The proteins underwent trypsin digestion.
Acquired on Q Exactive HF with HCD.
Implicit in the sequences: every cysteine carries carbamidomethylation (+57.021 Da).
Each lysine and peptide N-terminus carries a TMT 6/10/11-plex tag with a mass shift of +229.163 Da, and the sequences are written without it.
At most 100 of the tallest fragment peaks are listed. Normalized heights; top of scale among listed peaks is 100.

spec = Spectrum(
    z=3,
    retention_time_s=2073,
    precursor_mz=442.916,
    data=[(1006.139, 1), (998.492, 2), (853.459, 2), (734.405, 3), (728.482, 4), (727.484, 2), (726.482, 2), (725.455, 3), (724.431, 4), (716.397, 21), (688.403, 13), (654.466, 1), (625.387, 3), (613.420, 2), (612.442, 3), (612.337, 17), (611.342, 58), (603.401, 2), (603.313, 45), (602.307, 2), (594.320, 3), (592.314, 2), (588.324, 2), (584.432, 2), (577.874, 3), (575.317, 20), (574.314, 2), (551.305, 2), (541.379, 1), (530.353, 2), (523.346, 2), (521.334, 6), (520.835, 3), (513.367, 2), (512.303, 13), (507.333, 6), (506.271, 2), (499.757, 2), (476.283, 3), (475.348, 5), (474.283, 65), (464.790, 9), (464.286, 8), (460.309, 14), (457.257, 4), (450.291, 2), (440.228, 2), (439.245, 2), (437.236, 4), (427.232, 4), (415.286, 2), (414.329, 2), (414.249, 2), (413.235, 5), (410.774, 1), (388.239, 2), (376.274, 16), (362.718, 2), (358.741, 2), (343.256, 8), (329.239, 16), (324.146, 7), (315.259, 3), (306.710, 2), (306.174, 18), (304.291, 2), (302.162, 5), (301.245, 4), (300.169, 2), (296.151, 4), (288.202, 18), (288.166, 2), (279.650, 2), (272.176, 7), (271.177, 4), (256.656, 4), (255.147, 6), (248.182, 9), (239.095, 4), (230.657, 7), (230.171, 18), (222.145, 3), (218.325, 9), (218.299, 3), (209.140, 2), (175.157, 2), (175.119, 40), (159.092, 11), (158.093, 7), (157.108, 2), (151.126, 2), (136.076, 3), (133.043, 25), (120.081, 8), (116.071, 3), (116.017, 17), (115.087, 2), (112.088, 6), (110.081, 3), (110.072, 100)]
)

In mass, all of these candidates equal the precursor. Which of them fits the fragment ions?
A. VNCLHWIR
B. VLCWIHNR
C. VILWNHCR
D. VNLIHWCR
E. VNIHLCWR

A, that is, VNCLHWIR.

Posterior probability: 0.99
Peak assignments:
y1: 175.119
y2: 288.202
y3: 474.283
y4: 611.342
y4(2+): 306.174
y5: 724.431
y5(2+): 362.718
y7: 998.492
y7(2+): 499.757
b1: 329.239
b3: 603.313
b4: 716.397
b5: 853.459
b5(2+): 427.232
y1-18: 157.108
y1-17: 158.093
y2-17: 271.177
y3-17: 457.257
y4-17: 594.320
a1: 301.245
a2: 415.286
a3: 575.317
a4: 688.403
precursor-17(3+): 437.236
int(WI-28): 272.176
int(HW-28): 296.151
int(WI): 300.169
int(HW): 324.146
H immonium: 110.072
R-17 immonium: 112.088
C(cam) immonium: 133.043
W immonium: 159.092
whole tag: 230.171